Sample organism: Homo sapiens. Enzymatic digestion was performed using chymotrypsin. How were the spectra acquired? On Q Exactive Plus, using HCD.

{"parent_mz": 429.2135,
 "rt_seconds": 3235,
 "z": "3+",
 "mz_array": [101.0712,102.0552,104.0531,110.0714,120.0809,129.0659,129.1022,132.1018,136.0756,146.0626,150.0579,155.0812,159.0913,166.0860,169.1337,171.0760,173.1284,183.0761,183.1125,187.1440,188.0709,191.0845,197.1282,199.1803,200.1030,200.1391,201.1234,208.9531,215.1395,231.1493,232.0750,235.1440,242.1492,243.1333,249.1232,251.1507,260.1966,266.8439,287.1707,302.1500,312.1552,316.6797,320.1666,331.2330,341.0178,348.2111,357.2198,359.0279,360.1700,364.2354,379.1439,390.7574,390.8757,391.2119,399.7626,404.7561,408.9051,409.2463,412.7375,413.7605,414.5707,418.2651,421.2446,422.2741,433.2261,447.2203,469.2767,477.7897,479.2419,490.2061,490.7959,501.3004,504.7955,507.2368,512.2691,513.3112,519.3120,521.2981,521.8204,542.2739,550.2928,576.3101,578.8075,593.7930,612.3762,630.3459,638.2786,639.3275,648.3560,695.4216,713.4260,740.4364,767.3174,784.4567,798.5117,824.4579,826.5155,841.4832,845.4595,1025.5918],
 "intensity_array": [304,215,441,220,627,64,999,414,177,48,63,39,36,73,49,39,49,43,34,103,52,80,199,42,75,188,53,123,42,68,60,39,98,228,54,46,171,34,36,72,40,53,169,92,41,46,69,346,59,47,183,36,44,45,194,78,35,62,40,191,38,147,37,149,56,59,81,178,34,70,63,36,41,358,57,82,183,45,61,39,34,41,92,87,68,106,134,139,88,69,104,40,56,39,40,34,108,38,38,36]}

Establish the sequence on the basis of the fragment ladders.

The precursor sits at m/z 429.2135 with charge 3+, so the neutral mass is 1284.619 Da.

Start at 19.018 (water plus a proton) and follow the y series from the C-terminus:
y1 132.1018: +113.0840 = L/I
y2 260.1966: +128.0948 = K
y3 331.2330: +71.0364 = A
y4 418.2651: +87.0321 = S
y5 519.3120: +101.0469 = T
y6 648.3560: +129.0440 = E
Last y ion to whole peptide (MH+): 637.27 = an unread stretch

The b ions, taken from the N-terminus, build up from a proton (1.007):
b? 360.1700: +359.1627 = an unread stretch
b? 507.2368: +147.0668 = F
b? 638.2786: +131.0418 = M
b? 767.3174: +129.0388 = E

That gives [359.1627]FMETSAKL; these steps do not settle the rest. I and L are not distinguished.

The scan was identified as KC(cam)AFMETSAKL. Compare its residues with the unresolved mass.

KC(cam)A weighs 359.163, for the gap of 359.1627.
Total: 1284.621 Da calculated, 1284.619 Da from the precursor.

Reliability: 95%
Identified fragments:
y1: 132.1018
y2: 260.1966
y3: 331.2330
y4: 418.2651
y5: 519.3120
y6: 648.3560
b3: 360.1700
b4: 507.2368
b5: 638.2786
b6: 767.3174
y4-17(2+): 201.1234
y5-18: 501.3004
y6-18: 630.3459
b4-17: 490.2061
a4: 479.2419
internal-SAK: 287.1707
internal-C(cam)AF: 379.1439
Imm-E: 102.0552
Imm-M: 104.0531
Imm-F: 120.0809